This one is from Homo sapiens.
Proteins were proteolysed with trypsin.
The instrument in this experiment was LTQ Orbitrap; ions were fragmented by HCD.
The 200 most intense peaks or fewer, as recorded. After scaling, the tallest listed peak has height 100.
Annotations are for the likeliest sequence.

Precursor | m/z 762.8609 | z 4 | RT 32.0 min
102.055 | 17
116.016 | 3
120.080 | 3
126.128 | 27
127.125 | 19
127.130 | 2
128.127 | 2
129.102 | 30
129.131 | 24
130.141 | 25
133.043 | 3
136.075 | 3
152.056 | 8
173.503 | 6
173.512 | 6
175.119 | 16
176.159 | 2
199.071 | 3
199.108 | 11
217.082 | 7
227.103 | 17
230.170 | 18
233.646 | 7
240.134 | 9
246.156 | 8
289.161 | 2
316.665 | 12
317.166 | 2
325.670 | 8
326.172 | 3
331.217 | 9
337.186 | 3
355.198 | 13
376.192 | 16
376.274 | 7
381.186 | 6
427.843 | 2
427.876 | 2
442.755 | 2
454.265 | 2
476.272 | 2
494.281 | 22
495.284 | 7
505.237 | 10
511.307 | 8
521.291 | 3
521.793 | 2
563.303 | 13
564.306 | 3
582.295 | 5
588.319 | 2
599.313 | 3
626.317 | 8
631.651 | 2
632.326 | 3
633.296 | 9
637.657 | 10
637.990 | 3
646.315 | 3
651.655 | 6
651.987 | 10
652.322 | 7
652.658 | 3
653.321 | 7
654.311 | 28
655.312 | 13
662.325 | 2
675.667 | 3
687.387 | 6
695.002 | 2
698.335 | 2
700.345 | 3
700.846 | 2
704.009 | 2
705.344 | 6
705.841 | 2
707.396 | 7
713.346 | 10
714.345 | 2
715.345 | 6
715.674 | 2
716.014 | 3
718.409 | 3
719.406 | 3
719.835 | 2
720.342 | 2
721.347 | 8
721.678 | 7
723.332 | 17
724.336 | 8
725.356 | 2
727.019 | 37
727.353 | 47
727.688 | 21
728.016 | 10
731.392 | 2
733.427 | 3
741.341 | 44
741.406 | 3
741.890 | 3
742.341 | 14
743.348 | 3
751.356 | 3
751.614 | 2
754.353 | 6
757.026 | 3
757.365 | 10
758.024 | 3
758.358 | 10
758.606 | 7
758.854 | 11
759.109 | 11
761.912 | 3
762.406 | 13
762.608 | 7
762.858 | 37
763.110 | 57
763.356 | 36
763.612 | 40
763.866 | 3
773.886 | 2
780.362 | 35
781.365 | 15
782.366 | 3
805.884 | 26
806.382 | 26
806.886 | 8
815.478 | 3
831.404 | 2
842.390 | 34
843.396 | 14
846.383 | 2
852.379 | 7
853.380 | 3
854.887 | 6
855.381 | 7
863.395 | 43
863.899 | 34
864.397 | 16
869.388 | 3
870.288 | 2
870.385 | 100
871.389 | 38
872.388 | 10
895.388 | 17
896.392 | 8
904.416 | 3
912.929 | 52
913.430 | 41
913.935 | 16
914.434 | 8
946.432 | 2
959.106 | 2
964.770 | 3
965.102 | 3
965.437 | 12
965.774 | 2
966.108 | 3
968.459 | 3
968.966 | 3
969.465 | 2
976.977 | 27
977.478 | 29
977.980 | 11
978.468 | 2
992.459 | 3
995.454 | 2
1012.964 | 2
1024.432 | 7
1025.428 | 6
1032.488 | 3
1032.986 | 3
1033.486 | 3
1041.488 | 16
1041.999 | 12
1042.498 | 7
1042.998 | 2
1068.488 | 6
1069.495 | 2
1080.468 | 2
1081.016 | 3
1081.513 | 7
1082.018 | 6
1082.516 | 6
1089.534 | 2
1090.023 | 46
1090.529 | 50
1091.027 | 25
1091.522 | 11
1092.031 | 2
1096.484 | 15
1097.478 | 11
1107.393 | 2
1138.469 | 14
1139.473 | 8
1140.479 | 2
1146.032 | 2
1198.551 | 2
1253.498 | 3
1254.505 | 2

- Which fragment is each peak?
  - 763.110: precursor++++ iso1
- 912.929: y13++
- 863.395: y12++
- 913.430: y13++ iso1
- 763.612: precursor++++ iso3
- 762.858: precursor++++
- 763.356: precursor++++ iso2
- 780.362: y6
- 863.899: y12++ iso1
- 126.128: reporter ion
- 805.884: y11++
- 806.382: y11++ iso1
- 130.141: reporter ion
- 129.131: reporter ion
- 127.125: reporter ion
- 230.170: whole tag
- 102.055: immonium E
- 895.388: y7
- 913.935: y13++ iso2
- 864.397: y12++ iso2
- 175.119: y1
- 376.192: y3
- 781.365: y6 iso1
- 1138.469: y9
- 759.109: precursor-NH3++++ iso2
- 758.854: precursor-NH3++++ iso1
- 758.358: precursor-H2O++++
- 637.657: b12+++
- 505.237: y4
- 633.296: y5
- 1139.473: y9 iso1
- 896.392: y7 iso1
- 806.886: y11++ iso2
- 914.434: y13++ iso3
- 758.606: precursor-NH3++++
- 1024.432: y8
- 855.381: y12-NH3++ iso1
- 687.387: int VDK[TMT6plex]D
- 1025.428: y8 iso1
- 854.887: y12-NH3++
- 133.043: immonium C(cam)
- 757.026: b15+++
- 637.990: b12+++ iso1
- 120.080: immonium F
- 136.075: immonium Y
- 1253.498: y10
- 904.416: y13-NH3++
- 675.667: b13+++
- 782.366: y6 iso2
- 599.313: b11+++
- 1254.505: y10 iso1
- 1140.479: y9 iso2
- 127.130: reporter ion
- 128.127: reporter ion
- 719.835: b10++
- 289.161: y2
- 720.342: b10++ iso1
- 588.319: int DK[TMT6plex]D
- 662.325: b9++

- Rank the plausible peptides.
  TYC[Carbamidomethyl]SEPEK[TMT6plex]VDK[TMT6plex]DNEDFQESNR (very strong, 99%)

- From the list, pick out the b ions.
  b9, b10, b11, b12, b13 and b15.